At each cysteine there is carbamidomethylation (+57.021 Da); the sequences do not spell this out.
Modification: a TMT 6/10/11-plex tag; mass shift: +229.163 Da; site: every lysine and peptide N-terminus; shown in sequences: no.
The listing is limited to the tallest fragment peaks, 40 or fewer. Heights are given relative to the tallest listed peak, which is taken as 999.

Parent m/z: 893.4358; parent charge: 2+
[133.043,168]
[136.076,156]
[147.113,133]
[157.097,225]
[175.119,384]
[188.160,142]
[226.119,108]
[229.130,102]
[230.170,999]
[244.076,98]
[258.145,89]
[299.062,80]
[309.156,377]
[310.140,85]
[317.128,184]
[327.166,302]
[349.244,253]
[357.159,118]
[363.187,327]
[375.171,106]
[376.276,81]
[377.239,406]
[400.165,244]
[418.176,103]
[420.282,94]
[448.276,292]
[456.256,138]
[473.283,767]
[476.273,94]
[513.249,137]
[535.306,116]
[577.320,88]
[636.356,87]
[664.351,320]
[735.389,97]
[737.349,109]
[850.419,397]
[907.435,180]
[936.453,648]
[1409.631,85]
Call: FASEAN[+0.9840]GYQDNIAR (confidence 99%)
Modifications: deamidation on N6
Chemical formula: C74[13C]4H117N20[15N]O27
Calculated mass: 1784.8532 Da
Mass error: +2.1 ppm
Protein's organism: Mus musculus
Residues whose order the peaks leave open: Y8-D10, N11-A13
Fragment matches: 136.076 Imm-Y; 175.119 y1; 229.130 y2-NH3; 230.170 whole tag; 349.244 a1; 377.239 b1; 420.282 a2; 448.276 b2; 456.256 y4-NH3; 473.283 y4; 535.306 b3; 636.356 a4; 664.351 b4; 735.389 b5; 850.419 b6; 907.435 b7; 936.453 y8; 1409.631 y13

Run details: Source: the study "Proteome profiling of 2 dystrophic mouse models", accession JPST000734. This sample is of Mus musculus origin. Recorded for this sample: strain: C57BL/6 background; material: tibialis anterior muscle; health: mixed: healthy and Duchenne muscular dystrophy models; time: 80 weeks of age; multiplexed genotypes: wild type, mdx, mdx52 (3 mice each); fraction: IEF fraction 15. Protease used: trypsin. Instrument used: Q Exactive. Fragmentation used: HCD.